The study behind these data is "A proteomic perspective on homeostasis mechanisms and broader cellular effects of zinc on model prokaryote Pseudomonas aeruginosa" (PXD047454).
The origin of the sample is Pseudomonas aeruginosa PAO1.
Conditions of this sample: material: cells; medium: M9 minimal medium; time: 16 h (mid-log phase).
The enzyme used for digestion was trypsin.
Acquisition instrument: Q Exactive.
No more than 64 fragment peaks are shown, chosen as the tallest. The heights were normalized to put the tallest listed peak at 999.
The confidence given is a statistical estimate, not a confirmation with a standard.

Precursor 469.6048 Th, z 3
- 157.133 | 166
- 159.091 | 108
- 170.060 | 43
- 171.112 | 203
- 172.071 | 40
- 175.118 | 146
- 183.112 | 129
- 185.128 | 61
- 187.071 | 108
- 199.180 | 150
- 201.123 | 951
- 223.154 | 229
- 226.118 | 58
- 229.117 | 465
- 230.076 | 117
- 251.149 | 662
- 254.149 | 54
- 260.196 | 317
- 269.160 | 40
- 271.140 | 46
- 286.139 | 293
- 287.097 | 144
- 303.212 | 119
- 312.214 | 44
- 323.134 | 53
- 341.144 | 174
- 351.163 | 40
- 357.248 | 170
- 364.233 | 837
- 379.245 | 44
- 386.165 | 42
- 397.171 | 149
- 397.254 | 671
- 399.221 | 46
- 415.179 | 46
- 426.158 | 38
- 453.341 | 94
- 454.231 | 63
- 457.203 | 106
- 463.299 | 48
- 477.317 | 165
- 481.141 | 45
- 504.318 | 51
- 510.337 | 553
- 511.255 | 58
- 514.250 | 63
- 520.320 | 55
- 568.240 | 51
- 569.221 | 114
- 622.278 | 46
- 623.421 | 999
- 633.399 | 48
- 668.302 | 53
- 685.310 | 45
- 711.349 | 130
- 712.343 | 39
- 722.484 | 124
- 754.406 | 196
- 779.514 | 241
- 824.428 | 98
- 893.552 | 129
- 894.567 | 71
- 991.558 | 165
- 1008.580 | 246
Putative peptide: VEGLDNGVILHLK
Certainty: 99%
Modifications: none | Elemental formula: C63H107N17O19 | Monoisotopic mass: 1405.7929 Da | Matched intensity: 73% | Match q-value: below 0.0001 | From protein: Soluble pyridine nucleotide transhydrogenase (sthA, P57112) | Neutral mass: 1405.793 Da
Interpreted peaks:
171.112: GL internal
172.071: NG internal
187.071: EG internal
201.123: a2
223.154: LH-28 internal
229.117: b2
230.076: DN internal
251.149: LH internal
260.196: y2
271.140: NGV internal
286.139: b3
287.097: DNG internal
312.214: y5^2
364.233: ILH internal
379.245: y3-18
386.165: DNGV internal
397.254: y3
399.221: b4
415.179: EGLD internal
463.299: VILH internal
477.317: ILHL internal
510.337: y4
514.250: b5
623.421: y5
685.310: b7
722.484: y6
779.514: y7
893.552: y8
991.558: y9-17
1008.580: y9